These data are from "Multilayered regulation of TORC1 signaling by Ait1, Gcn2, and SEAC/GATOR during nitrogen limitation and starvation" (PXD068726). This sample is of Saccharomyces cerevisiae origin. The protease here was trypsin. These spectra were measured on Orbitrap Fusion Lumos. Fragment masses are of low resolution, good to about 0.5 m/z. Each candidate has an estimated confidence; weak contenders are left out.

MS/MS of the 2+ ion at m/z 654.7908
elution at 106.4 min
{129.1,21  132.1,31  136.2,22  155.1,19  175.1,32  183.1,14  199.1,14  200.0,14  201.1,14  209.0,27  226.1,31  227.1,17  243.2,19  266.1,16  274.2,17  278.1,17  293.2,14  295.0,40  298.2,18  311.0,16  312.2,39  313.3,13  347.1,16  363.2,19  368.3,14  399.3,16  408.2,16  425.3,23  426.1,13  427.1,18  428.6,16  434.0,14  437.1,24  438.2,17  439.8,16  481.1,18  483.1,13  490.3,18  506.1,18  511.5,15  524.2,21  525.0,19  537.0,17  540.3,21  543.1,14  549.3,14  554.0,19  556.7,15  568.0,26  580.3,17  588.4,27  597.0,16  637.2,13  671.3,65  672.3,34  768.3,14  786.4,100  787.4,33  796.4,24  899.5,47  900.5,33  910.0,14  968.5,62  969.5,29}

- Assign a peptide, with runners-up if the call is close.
  NQS[+79.9663]IDFSYVR [99%]

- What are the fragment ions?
  175.1	y(1)
274.2	y(2)
437.1	y(3)
524.2	y(4)
671.3	y(5)
786.4	y(6)
899.5	y(7)
243.2	b(2)
968.5	y(8)-H3PO4
226.1	b(2)-NH3
312.2	b(3)-H3PO4
425.3	b(4)-H3PO4
506.1	b(4)-NH3
540.3	b(5)-H3PO4
768.3	b(6)-NH3 or y(6)-H2O
136.2	imm Y
672.3	y(5) isotope
787.4	y(6) isotope
900.5	y(7) isotope
969.5	y(8)-H3PO4 isotope

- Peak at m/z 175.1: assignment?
  For m/z 175.1, the assignment is y(1): the last residue (R), charge 1+.